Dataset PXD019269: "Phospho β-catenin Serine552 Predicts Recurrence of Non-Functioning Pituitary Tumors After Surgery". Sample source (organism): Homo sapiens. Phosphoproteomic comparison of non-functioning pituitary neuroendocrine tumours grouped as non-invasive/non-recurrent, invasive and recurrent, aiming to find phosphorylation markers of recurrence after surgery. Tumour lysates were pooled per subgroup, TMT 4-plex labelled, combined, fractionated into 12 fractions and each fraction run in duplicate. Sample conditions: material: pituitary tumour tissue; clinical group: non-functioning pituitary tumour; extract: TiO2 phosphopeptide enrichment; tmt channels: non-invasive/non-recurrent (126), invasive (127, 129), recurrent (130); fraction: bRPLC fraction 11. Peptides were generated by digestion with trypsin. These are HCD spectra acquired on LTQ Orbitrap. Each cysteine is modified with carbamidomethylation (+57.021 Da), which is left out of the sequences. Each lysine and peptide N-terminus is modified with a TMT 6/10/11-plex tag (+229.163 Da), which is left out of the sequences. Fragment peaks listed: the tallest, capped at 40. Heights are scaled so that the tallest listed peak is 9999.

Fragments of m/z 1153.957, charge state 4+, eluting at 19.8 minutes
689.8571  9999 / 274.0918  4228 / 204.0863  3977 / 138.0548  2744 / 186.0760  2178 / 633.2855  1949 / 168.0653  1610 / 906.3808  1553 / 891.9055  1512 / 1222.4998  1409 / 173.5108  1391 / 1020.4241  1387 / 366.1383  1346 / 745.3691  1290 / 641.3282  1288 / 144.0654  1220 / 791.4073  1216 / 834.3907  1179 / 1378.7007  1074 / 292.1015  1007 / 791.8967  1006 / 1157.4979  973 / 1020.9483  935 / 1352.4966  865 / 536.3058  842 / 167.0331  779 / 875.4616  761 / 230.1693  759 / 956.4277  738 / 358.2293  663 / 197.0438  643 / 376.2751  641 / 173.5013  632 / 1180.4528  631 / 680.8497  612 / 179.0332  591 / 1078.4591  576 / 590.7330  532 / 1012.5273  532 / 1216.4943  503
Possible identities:
1. QCDGTDNCGDGTDEEDCEPPTAHTTHCK plus O-linked sugar of composition HexNAc1Hex1NeuAc2 (+947.323 Da), site not determined [90%]
Neutral mass: 4611.799 Da
Marked peaks:
m/z 138.0548: oxonium HexNAc fragment
m/z 144.0654: oxonium HexNAc fragment
m/z 168.0653: oxonium HexNAc-2H2O
m/z 186.0760: oxonium HexNAc-H2O
m/z 204.0863: oxonium HexNAc
m/z 230.1693: tag ion
m/z 274.0918: oxonium NeuAc-H2O
m/z 292.1015: oxonium NeuAc
m/z 358.2293: b1
m/z 366.1383: oxonium HexHexNAc
m/z 376.2751: y1
m/z 536.3058: y2
m/z 633.2855: b3
m/z 641.3282: y9++
m/z 680.8497: y10-H2O++
m/z 689.8571: y10++
m/z 745.3691: y11-H2O++
m/z 834.3907: y12++
m/z 875.4616: y5
m/z 891.9055: y13++
m/z 906.3808: b6
m/z 956.4277: y14++
m/z 1020.4241: b7
m/z 1020.9483: y15++
m/z 1078.4591: y16++
m/z 1157.4979: y18++
m/z 1180.4528: b8
m/z 1222.4998: Y0+++
m/z 1352.4966: b10
m/z 1378.7007: y10